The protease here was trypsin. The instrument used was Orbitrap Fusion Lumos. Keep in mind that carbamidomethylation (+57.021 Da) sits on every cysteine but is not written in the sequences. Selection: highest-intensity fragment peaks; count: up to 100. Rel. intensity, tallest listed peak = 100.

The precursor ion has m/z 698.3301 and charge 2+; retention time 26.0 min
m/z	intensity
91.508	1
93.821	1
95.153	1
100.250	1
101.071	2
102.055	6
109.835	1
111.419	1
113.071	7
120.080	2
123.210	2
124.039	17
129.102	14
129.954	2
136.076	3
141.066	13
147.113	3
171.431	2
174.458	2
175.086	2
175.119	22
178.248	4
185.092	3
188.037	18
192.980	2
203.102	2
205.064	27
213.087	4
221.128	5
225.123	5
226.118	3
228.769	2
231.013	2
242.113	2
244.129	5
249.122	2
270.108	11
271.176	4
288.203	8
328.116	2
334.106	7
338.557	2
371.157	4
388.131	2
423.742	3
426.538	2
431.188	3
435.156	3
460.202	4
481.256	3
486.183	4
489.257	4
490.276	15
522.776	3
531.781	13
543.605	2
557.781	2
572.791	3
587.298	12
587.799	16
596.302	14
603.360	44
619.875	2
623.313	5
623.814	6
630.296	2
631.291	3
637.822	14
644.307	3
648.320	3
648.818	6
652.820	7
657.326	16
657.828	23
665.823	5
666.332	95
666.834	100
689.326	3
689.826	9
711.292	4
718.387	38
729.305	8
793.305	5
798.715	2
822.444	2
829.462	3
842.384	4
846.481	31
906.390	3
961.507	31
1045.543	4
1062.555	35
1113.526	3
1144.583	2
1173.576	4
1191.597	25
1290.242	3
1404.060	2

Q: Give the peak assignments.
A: 102.055 (imm(E)), 141.066 (b2-CH4SO), 175.119 (y1), 205.064 (b2), 244.129 (DK internal), 270.108 (b3-CH4SO), 271.176 (y2-NH3), 288.203 (y2), 334.106 (b3), 371.157 (b4-CH4SO), 423.742 (y6++), 435.156 (b4), 460.202 (TDKD internal), 481.256 (y7++), 486.183 (b5-CH4SO), 490.276 (y3), 522.776 (y8-H2O++), 531.781 (y8++), 587.298 (y9-H2O++), 587.799 (y9-H2O++ 13C), 596.302 (y9++), 603.360 (y4), 666.332 (precursor-CH4SO++), 666.834 (precursor-CH4SO++ 13C), 689.326 (precursor-H2O++), 718.387 (y5), 729.305 (b7-CH4SO), 793.305 (b7), 829.462 (y6-NH3), 842.384 (b8-CH4SO), 846.481 (y6), 906.390 (b8), 961.507 (y7), 1062.555 (y8), 1191.597 (y9)

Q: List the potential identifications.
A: GM[Oxidation]ETDKDIW[Oxidation]IR
Assignment confidence: fairly confident

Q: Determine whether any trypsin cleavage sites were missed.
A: 1 in total, after K6.

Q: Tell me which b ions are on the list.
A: b2, b3, b4, b7 and b8.